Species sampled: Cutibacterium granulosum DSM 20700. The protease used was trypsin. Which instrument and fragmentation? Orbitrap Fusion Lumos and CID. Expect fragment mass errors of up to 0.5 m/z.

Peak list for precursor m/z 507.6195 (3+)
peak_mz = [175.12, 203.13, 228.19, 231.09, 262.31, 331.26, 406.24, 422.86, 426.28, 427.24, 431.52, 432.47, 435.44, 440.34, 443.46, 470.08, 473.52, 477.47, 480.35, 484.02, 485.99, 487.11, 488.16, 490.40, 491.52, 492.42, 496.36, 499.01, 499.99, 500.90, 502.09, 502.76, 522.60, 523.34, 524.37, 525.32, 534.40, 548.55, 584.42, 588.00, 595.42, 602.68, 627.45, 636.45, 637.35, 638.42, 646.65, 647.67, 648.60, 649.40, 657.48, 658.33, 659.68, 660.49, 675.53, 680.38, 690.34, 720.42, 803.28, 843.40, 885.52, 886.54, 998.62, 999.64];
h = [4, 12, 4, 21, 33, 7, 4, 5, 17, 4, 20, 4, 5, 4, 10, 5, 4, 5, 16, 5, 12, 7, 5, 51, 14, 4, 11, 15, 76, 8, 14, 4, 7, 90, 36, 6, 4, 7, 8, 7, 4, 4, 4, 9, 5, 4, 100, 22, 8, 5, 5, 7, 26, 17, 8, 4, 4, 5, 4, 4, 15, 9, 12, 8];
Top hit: KIDTAEINIPPGPR, 90%
Chemical formula: C67H113N19O21; Calculated mass: 1519.8358 Da; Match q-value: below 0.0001; Taxon: Cutibacterium granulosum; Measured neutral mass: 1519.837 Da; Stretches of unproven order: K1-E6, I7-N8, P11-P13
Interpreted peaks:
523.34 y5
499.99 b9^2+
524.37 y5 M+1
262.31 y5^2+
426.28 y4
885.52 b8
998.62 b9
443.46 b8^2+
636.45 y6
886.54 b8 M+1
999.64 b9 M+1
658.33 b6
548.55 b10^2+
637.35 y6 M+1
175.12 y1
427.24 y4 M+1
440.34 b4-H2O